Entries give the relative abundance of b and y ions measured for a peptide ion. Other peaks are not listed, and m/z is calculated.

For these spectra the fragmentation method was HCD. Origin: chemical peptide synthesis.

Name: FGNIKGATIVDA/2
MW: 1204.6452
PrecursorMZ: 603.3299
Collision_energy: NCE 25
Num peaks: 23
205.0819 96 y2
304.1503 27 y3
319.1401 10 b3
395.2163 4 b8++
417.2344 2 y4
432.2242 9 b4
451.7584 22 b9++
501.2849 13 y10++
501.2926 13 b10++
518.2820 1 y5
558.8060 38 b11++
560.3191 5 b5
617.3406 2 b6
646.3406 1 y7
688.3777 9 b7
774.4356 6 y8
789.4254 35 b8
887.5197 2 y9
902.5094 100 b9
1001.5626 52 y10
1001.5778 52 b10
1058.5841 2 y11
1116.6047 3 b11

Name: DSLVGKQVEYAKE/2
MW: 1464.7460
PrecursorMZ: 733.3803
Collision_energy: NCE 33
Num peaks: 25
148.0604 6 y1
203.0663 38 b2
276.1554 100 y2
316.1503 70 b3
347.1925 32 y3
415.2187 19 b4
472.2402 6 b5
497.7638 4 y8++
510.2558 27 y4
526.2745 9 y9++
575.8088 21 y10++
600.3351 6 b6
632.3508 9 y11++
639.2985 20 y5
675.8668 9 y12++
728.3937 23 b7
738.3668 14 y6
827.4622 15 b8
866.4254 17 y7
956.5048 22 b9
994.5204 10 y8
1051.5419 73 y9
1119.5681 7 b10
1150.6102 26 y10
1190.6052 11 b11

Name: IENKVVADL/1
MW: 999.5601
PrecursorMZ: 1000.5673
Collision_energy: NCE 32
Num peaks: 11
247.1288 1 y2
357.1768 21 b3
485.2718 40 b4
516.3028 1 y5
584.3402 100 b5
644.3978 5 y6
683.4086 43 b6
754.4457 19 b7
758.4407 6 y7
869.4727 10 b8
887.4833 3 y8

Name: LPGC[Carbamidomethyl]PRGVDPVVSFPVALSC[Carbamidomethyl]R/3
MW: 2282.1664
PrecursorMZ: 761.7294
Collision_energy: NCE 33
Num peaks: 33
175.1190 8 y1
211.1441 3 b2
268.1656 7 b3
401.7156 14 y7++
422.1816 5 y3
428.1962 3 b4
475.2498 4 y8++
476.7371 14 b9++
518.7659 3 y9++
525.2635 13 b10++
535.2657 9 y4
568.3000 4 y10++
574.7977 15 b11++
606.3028 23 y5
624.3319 5 b12++
667.8479 5 b13++
705.3712 15 y6
802.4240 100 y7
837.4399 2 b8
928.4960 2 y17++
949.4924 12 y8
952.4669 31 b9
1008.5113 1 y18++
1036.5244 32 y9
1037.0221 5 y19++
1049.5197 2 b10
1085.5485 3 y20++
1135.5929 15 y10
1148.5881 11 b11
1247.6565 2 b12
1331.7140 6 y12
1334.6885 4 b13
1481.7570 4 b14

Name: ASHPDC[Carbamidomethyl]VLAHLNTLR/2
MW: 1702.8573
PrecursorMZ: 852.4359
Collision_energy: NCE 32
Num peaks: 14
175.1190 9 y1
288.2030 7 y2
296.1353 27 b3
503.2936 9 y4
658.3142 8 b12++
704.8719 54 y12++
753.4366 10 y6
773.4014 19 y13++
824.4737 15 y7
937.5578 18 y8
1036.6262 7 y9
1196.6569 15 y10
1311.6838 14 y11
1408.7366 100 y12

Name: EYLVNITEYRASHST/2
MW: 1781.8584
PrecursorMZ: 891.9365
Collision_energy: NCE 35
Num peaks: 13
293.1132 100 b2
344.1565 8 y3
406.1973 26 b3
502.2256 5 y5
639.8073 4 y11++
658.3267 5 y6
720.3619 3 b12++
821.3900 28 y7
950.4326 21 y8
1051.4803 54 y9
1164.5643 24 y10
1278.6073 53 y11
1377.6757 22 y12

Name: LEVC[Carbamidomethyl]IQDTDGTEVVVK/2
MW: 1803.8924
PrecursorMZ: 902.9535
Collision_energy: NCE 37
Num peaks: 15
147.1128 18 y1
243.1339 100 b2
246.1812 14 y2
342.2024 16 b3
345.2496 14 y3
444.3181 14 y4
502.2330 16 b4
573.3607 5 y5
674.4083 8 y6
846.4567 5 y8
947.5044 14 y9
1062.5314 11 y10
1190.5900 8 y11
1303.6740 7 y12
1463.7046 6 y13

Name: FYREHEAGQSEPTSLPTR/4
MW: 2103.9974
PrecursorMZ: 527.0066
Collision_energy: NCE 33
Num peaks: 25
175.1190 15 y1
187.1133 12 y3++
243.6554 1 y4++
276.1666 6 y2
367.1745 14 b5++
373.2194 100 y3
386.2216 25 y7++
431.6957 22 b6++
467.2143 26 b7++
486.3035 17 y4
495.7250 24 b8++
559.7543 53 b9++
573.3355 62 y5
596.2827 5 b4
603.2703 33 b10++
667.7916 35 b11++
674.3832 36 y6
716.3180 3 b12++
733.3416 21 b5
771.4359 43 y7
862.3842 15 b6
933.4213 9 b7
990.4428 11 b8
1118.5013 5 b9
1334.5760 6 b11

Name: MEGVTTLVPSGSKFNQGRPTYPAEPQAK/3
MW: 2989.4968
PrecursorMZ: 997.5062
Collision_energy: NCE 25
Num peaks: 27
147.1128 1 y1
218.1499 1 y2
261.0904 5 b2
318.1118 10 b3
417.1802 5 b4
443.2613 18 y4
518.2279 2 b5
572.3038 1 y5
619.2756 2 b6
732.3597 7 b7
740.3937 5 y7
831.4280 6 b8
852.4286 1 y15++
903.4570 1 y8
988.5029 6 y18++
1032.0189 3 y19++
1072.5343 6 b11
1080.5453 100 y20++
1101.5575 2 y10
1130.0795 26 y21++
1186.6215 9 y22++
1237.1454 9 y23++
1274.6287 5 b24++
1287.6613 13 b13
1287.6692 13 y24++
1365.7141 2 y26++
1387.1843 2 b26++

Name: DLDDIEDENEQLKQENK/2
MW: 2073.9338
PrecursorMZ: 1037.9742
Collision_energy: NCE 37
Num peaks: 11
147.1128 13 y1
229.1183 100 b2
261.1557 27 y2
344.1452 59 b3
390.1983 12 y3
459.1722 72 b4
518.2569 19 y4
572.2562 7 b5
646.3519 38 y5
759.4359 16 y6
887.4945 6 y7